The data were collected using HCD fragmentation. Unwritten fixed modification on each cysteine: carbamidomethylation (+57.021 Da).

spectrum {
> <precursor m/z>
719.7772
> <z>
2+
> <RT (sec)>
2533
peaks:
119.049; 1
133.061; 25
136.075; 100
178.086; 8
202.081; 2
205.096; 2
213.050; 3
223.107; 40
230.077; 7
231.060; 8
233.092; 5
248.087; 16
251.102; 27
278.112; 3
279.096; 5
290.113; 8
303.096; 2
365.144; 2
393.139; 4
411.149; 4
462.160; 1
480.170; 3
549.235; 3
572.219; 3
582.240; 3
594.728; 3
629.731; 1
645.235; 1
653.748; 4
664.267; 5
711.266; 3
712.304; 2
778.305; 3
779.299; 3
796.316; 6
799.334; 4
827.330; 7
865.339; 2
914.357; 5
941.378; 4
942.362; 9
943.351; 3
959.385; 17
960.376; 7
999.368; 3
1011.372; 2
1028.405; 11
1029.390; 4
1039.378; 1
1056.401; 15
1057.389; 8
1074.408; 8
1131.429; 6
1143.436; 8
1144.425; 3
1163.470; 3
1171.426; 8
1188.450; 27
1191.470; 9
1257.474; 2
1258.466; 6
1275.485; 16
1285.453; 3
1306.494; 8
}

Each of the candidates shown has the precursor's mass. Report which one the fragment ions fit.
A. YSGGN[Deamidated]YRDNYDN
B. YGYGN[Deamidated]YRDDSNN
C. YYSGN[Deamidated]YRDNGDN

It's A: YSGGN[Deamidated]YRDNYDN. The matched b and y ions number 19 for A, 4 for B and 6 for C.

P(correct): 99%
Labelled peaks: 133.06 y(1) +N | 248.09 y(2) +D | 411.15 y(3) +Y | 796.32 y(6) +RDN | 959.39 y(7) +Y | 1074.41 y(8) +N[Deamidated] | 1131.43 y(9) +G | 1188.45 y(10) +G | 594.73 y(10)²⁺ | 1275.49 y(11) +S | 251.10 b(2) +YS | 365.14 b(4) +GG | 480.17 b(5) +N[Deamidated] | 799.33 b(7) +YR | 914.36 b(8) +D | 1028.41 b(9) +N | 1191.47 b(10) +Y | 1306.49 b(11) +D | 653.75 b(11)²⁺ | 230.08 y(2)-H2O | 231.06 y(2)-NH3 | 393.14 y(3)-H2O | 778.31 y(6)-H2O | 779.30 y(6)-NH3 | 941.38 y(7)-H2O | 942.36 y(7)-NH3 | 1056.40 y(8)-H2O | 1057.39 y(8)-NH3 | 1171.43 y(10)-NH3 | 1257.47 y(11)-H2O | 1258.47 y(11)-NH3 | 629.73 y(11)-NH3²⁺ | 233.09 b(2)-H2O | 290.11 b(3)-H2O | 462.16 b(5)-H2O | 1011.37 b(9)-NH3 | 645.24 b(11)-NH3²⁺ | 223.11 a(2) | 1163.47 a(10) | 711.27 parent-NH3²⁺ | 202.08 SGG internal | 278.11 NY internal | 279.10 N[Deamidated]Y internal | 549.24 YRDN internal | 136.08 imm Y